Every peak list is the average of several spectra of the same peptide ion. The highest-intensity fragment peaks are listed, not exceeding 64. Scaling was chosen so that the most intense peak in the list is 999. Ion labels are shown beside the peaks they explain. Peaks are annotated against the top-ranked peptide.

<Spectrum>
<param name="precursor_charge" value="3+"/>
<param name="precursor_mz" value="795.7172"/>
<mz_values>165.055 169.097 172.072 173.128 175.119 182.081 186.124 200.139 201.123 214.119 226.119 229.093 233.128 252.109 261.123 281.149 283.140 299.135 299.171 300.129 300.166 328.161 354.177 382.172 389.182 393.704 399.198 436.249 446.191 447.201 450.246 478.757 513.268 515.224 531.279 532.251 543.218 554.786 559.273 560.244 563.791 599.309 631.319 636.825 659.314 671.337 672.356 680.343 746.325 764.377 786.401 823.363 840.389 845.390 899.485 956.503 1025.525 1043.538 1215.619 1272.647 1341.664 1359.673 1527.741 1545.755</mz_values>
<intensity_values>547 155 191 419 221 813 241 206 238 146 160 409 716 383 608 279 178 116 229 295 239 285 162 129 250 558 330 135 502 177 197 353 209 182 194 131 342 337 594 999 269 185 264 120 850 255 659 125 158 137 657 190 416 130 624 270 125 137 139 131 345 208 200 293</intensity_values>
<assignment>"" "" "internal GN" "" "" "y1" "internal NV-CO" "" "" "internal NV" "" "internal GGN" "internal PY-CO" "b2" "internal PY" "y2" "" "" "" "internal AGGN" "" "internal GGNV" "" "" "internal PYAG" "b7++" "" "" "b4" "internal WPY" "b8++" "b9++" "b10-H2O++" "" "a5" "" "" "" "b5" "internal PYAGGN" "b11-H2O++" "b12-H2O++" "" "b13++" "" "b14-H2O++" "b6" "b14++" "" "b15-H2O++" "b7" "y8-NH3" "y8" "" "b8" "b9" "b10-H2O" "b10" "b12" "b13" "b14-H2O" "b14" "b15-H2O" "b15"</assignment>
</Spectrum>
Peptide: NHGHIINIGSTAGSWPYAGGNVY (firm, 99%)
Modifications: none
Elemental formula: C107H153N31O32
Calculated mass: 2384.1298 Da
Bond coverage: 14 of 22
Protein match: NADP-dependent 3-hydroxy acid dehydrogenase YdfG (ydfG, P39831)
Taxon: Escherichia coli

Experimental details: The biological source of the sample is Escherichia coli. Fragmentation was done with HCD.